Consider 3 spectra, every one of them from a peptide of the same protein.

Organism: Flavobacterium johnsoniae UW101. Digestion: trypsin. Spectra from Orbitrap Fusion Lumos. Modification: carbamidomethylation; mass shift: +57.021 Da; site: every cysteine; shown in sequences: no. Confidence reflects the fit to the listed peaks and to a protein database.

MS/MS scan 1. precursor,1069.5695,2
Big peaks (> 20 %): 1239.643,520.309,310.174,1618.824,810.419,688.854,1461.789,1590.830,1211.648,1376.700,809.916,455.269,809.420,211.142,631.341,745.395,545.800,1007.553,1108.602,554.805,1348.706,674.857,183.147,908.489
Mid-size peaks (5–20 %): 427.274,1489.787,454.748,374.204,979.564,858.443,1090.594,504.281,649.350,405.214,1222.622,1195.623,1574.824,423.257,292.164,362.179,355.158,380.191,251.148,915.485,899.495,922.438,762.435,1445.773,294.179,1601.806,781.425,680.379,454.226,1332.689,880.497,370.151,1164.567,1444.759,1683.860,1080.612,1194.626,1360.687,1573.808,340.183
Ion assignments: [(310.174, "y2"), (423.257, "y3"), (520.309, "y4"), (649.350, "y5"), (762.435, "y6"), (899.495, "y7"), (1683.860, "y14"), (455.269, "b4"), (680.379, "b6"), (809.420, "b7"), (908.489, "b8"), (1007.553, "b9"), (504.281, "b9^2"), (1108.602, "b10"), (554.805, "b10^2"), (1239.643, "b11"), (1376.700, "b12"), (688.854, "b12^2"), (1489.787, "b13"), (745.395, "b13^2"), (1618.824, "b14"), (809.916, "b14^2"), (858.443, "b15^2"), (292.164, "y2-H2O"), (631.341, "y5-H2O"), (1090.594, "b10-H2O"), (545.800, "b10-H2O^2"), (1222.622, "b11-NH3"), (1601.806, "b14-NH3"), (427.274, "a4"), (781.425, "a7"), (880.497, "a8"), (979.564, "a9"), (1080.612, "a10"), (1211.648, "a11"), (1348.706, "a12"), (1461.789, "a13"), (1590.830, "a14"), (183.147, "int PL-CO"), (211.142, "int PL"), (251.148, "int HI"), (340.183, "int IEP"), (355.158, "int PQE"), (362.179, "int HIE-H2O"), (370.151, "int TMH"), (374.204, "int PLY"), (380.191, "int HIE"), (454.226, "int VPQE"), (810.419, "b14^2 isotope")]
First choice: RQAVPQEVVTMHIEPLYK
Certainty: near certain
Close rivals: none

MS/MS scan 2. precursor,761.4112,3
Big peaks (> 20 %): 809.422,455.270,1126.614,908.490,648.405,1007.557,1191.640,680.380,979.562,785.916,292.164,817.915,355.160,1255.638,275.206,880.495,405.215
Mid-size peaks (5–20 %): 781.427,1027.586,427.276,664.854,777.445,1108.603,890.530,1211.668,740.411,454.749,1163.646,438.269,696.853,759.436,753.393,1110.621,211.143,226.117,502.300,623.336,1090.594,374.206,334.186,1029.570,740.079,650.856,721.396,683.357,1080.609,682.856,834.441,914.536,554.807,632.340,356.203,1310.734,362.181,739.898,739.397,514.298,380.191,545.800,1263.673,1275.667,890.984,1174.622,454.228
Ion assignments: [(275.206, "y2"), (438.269, "y3"), (648.405, "y5"), (777.445, "y6"), (890.530, "y7"), (1027.586, "y8"), (514.298, "y8^2"), (1174.622, "y9"), (1275.667, "y10"), (356.203, "b3"), (455.270, "b4"), (680.380, "b6"), (809.422, "b7"), (405.215, "b7^2"), (908.490, "b8"), (454.749, "b8^2"), (1007.557, "b9"), (1108.603, "b10"), (554.807, "b10^2"), (1255.638, "b11"), (696.853, "b12^2"), (753.393, "b13^2"), (817.915, "b14^2"), (759.436, "y6-H2O"), (1110.621, "y9-CH4SO"), (1211.668, "y10-CH4SO"), (1310.734, "y11-CH4SO"), (1090.594, "b10-H2O"), (545.800, "b10-H2O^2"), (1191.640, "b11-CH4SO"), (427.276, "a4"), (781.427, "a7"), (880.495, "a8"), (979.562, "a9"), (1080.609, "a10"), (740.079, "p-CH4SO^3"), (211.143, "int PL"), (226.117, "int PQ"), (292.164, "int YK"), (355.160, "int PQE"), (362.181, "int HIE-H2O"), (374.206, "int PLY"), (380.191, "int HIE"), (454.228, "int VPQE"), (502.300, "int PLYK"), (740.411, "p-CH4SO^3 isotope")]
First choice: RQAVPQEVVTM[Oxidation]HIEPLYKK
Certainty: near certain
Close rivals: none

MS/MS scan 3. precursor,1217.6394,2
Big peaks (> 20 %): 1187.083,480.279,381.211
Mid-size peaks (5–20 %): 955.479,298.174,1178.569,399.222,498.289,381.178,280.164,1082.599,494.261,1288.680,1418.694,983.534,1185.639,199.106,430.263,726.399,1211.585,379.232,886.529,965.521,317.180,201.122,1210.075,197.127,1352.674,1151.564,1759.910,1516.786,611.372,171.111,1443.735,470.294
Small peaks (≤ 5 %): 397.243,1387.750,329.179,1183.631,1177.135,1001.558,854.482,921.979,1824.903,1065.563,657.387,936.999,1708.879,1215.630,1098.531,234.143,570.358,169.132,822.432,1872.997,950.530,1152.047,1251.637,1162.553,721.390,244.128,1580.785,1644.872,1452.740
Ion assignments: [(234.143, "y2"), (381.178, "y3"), (494.261, "y4"), (721.390, "y6"), (822.432, "y7"), (950.530, "y8"), (1065.563, "y9"), (1251.637, "y10"), (1352.674, "y11"), (1580.785, "y13"), (1708.879, "y14"), (199.106, "b2"), (298.174, "b3"), (399.222, "b4"), (498.289, "b5"), (611.372, "b6"), (726.399, "b7"), (983.534, "b9"), (1082.599, "b10"), (317.180, "y3-CH4SO"), (430.263, "y4-CH4SO"), (657.387, "y6-CH4SO"), (886.529, "y8-CH4SO"), (1001.558, "y9-CH4SO"), (1288.680, "y11-CH4SO"), (1387.750, "y12-CH4SO"), (1516.786, "y13-CH4SO"), (1759.910, "y15-CH4SO"), (1872.997, "y16-CH4SO"), (280.164, "b3-H2O"), (381.211, "b4-H2O"), (480.279, "b5-H2O"), (965.521, "b9-H2O"), (171.111, "a2"), (470.294, "a5"), (1185.639, "p-CH4SO^2"), (169.132, "int PV-CO"), (197.127, "int PV"), (201.122, "int VT"), (244.128, "int DK"), (329.179, "int TQV"), (397.243, "int PVTV")]
First choice: TPVTVIDKEVTWDKTQVIM[Oxidation]SK
Certainty: near certain
Close rivals: none

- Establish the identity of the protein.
  PAS/PAC sensor protein (Fjoh_2525, A5FGW8).

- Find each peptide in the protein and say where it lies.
  TPVTVIDKEVTWDKTQVIMSK (9-29), RQAVPQEVVTMHIEPLYK (122-139), RQAVPQEVVTMHIEPLYKK (122-140).

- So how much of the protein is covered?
  40 of 208 residues; coverage 19%.